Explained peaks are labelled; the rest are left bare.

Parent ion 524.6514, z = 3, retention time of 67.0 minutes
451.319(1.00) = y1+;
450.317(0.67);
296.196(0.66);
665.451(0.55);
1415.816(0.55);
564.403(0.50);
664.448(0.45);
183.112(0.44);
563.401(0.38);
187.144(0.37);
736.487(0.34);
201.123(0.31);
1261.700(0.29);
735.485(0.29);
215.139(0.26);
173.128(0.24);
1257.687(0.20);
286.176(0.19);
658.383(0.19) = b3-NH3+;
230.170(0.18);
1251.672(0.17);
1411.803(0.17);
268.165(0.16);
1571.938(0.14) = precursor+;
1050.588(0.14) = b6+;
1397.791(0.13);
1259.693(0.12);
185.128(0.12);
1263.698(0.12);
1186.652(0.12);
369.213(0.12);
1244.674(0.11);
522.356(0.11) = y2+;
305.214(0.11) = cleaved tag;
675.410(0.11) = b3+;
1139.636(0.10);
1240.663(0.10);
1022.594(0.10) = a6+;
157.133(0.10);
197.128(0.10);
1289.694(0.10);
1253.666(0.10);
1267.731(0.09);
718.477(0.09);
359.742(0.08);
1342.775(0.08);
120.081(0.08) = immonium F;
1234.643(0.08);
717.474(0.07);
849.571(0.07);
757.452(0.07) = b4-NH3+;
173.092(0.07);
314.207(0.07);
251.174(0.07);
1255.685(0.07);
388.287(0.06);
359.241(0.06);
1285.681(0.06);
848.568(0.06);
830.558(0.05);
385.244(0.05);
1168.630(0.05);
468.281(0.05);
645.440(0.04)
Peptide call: (+304.21)-VRDVFEAK(+304.21)
ID confidence: highly likely, 90%
Molecular formula: C59[13C]14H120N14[15N]4O19 | Error: -0.3 ppm | Intensity explained: 17% | Cleavages seen: 3 of 7 | From protein: Inosine-5'-monophosphate dehydrogenase 2 (Impdh2, P24547) | Observed mass: 1570.932 Da

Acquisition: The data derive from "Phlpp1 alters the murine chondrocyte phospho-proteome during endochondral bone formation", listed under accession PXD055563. Taxon: Mus musculus. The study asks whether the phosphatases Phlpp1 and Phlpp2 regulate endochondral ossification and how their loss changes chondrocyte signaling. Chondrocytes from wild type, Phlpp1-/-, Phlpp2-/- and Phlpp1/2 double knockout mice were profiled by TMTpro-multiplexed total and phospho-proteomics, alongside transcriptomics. Sample details: material: chondrocytes; extract: total protein (unenriched); fraction: 09. Enzymatic digestion was performed using trypsin. Instrument of acquisition: Orbitrap Fusion Lumos.